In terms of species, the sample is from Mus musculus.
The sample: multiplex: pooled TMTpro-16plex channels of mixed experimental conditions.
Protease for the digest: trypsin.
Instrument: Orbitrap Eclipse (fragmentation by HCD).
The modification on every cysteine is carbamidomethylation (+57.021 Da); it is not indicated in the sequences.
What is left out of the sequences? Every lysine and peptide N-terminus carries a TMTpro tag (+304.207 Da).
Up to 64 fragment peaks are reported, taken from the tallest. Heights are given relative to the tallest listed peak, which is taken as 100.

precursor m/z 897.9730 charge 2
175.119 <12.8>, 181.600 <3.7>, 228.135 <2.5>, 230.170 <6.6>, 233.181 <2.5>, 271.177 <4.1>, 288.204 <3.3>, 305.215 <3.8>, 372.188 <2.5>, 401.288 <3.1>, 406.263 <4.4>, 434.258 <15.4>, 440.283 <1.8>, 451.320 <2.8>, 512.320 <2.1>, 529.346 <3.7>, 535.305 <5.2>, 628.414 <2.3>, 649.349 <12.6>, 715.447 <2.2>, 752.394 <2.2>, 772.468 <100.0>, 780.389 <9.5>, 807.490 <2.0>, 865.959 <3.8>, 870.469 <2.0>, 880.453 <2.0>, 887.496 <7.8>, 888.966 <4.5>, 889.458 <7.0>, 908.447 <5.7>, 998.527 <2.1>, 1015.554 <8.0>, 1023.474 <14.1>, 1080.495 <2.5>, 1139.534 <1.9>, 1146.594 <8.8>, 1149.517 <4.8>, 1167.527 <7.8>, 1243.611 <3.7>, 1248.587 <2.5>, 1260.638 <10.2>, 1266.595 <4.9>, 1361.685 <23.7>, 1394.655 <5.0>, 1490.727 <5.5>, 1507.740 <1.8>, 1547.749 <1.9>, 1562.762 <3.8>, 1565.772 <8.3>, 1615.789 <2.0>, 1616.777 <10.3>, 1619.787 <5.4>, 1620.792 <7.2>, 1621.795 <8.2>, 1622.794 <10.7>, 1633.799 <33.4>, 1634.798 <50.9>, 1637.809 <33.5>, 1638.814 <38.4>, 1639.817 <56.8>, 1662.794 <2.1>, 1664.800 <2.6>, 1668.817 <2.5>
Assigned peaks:
- 175.119: y1
- 288.204: y2
- 401.288: y3
- 529.346: y4
- 628.414: y5
- 715.447: y6
- 772.468: y7
- 887.496: y8
- 1015.554: y9
- 1146.594: y10
- 1260.638: y11
- 1361.685: y12
- 434.258: b1
- 535.305: b2
- 649.349: b3
- 780.389: b4
- 908.447: b5
- 1023.474: b6
- 1080.495: b7
- 1167.527: b8
- 1266.595: b9
- 1394.655: b10
- 1507.740: b11
- 271.177: y2-NH3
- 512.320: y4-NH3
- 870.469: y8-NH3
- 998.527: y9-NH3
- 1243.611: y11-NH3
- 1149.517: b8-H2O
- 1248.587: b9-H2O
- 406.263: a1
- 752.394: a4
- 880.453: a5
- 1139.534: a8
- 888.966: p-H2O²⁺
- 889.458: p-NH3²⁺
- 228.135: int. VQ
- 372.188: int. GSVQ
- 305.215: whole tag
Best candidate: ETNMQDGSVQIIR (near certain, 99%)
Taxon: Mus musculus
Order not fixed by the main ion series: none